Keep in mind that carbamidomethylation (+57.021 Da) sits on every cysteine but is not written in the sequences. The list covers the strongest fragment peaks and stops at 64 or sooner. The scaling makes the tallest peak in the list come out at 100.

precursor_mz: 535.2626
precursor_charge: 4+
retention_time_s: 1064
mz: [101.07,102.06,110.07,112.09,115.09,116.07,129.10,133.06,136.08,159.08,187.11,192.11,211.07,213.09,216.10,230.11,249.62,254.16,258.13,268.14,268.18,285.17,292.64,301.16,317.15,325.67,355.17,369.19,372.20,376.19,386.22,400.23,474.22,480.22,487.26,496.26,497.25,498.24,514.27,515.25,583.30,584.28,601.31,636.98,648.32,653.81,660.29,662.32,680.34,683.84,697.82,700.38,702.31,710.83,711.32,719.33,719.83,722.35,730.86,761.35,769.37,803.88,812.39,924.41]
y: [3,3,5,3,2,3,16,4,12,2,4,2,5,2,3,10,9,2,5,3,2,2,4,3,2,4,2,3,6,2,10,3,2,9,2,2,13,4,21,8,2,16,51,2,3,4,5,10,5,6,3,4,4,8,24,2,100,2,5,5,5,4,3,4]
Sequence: KRDDYTTRTGEDVSQRPN
Assignment confidence: very strong, 99%
Error: +3.0 ppm
Share of listed intensity explained: 84%
Observed mass: 2137.021 Da
Fragment assignments: 719.83 b12^2+, 601.31 y5, 711.32 b12-17^2+, 514.27 y4, 584.28 y5-17, 497.25 b4-18, 136.08 imm(Y), 662.32 b11^2+, 230.11 y2, 386.22 y3, 480.22 b12^3+, 249.62 b4-17^2+, 710.83 b12-18^2+, 515.25 b4, 372.20 int(SQR), 258.13 b4^2+, 769.37 b13^2+, 680.34 y12^2+, 730.86 y13^2+, 498.24 b4-17, 133.06 y1, 187.11 int(VS), 700.38 y6, 653.81 b11-17^2+, 803.88 b14-18^2+, 292.64 y5-17^2+, 102.06 imm(E), 369.19 y3-17, 400.23 b3, 301.16 y5^2+, 216.10 int(SQ), 101.07 imm(Q), 812.39 y14^2+, 112.09 imm(R-17), 192.11 b3-17^2+, 268.18 b2-17, 636.98 b16^3+, 254.16 int(RP), 496.26 y4-18, 285.17 int(QR), 213.09 y2-17, 487.26 a4, 583.30 y5-18, 722.35 y13-17^2+, 159.08 int(TG)

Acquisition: Sample organism: Macrostomum lignano. Conditions of this sample: strain: DV1; material: tail tissue; extract: deglycosylated. The digesting enzyme was Lys-N. Setup: Q Exactive, HCD.